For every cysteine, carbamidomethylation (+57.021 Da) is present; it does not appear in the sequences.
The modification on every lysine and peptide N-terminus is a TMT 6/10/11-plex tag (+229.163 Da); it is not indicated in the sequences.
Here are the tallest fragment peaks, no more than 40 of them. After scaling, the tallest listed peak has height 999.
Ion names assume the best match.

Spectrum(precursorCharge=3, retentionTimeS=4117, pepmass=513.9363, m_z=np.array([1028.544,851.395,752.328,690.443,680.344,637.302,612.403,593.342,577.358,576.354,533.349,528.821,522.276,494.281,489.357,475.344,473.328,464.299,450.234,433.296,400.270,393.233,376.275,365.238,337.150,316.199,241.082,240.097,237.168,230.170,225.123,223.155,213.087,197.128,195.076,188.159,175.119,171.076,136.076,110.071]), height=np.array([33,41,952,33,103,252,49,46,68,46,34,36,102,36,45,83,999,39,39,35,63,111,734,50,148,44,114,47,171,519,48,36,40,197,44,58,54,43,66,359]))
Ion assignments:
- 136.08: immonium Y
- 213.09: internal DP
- 230.17: whole tag
- 237.17: y2++
- 365.24: a1+
- 376.28: y1+
- 393.23: b1+
- 473.33: y2+
- 494.28: a2+
- 522.28: b2+
- 637.30: b3+
- 752.33: b4+
- 851.40: b5+
Best match: YEDDVTDPK
Match confidence: high, 99%
PTMs: only the fixed ones
Chemical formula: C62[13C]8H108N12[15N]2O24

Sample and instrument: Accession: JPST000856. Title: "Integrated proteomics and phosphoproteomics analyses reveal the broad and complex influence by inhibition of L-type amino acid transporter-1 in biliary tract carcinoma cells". Species sampled: Homo sapiens. Sample details: strain: KKU-100; material: biliary tract cancer cells; extract: whole proteome. The peptides come from proteins digested with trypsin. Instrument for these spectra: Q Exactive.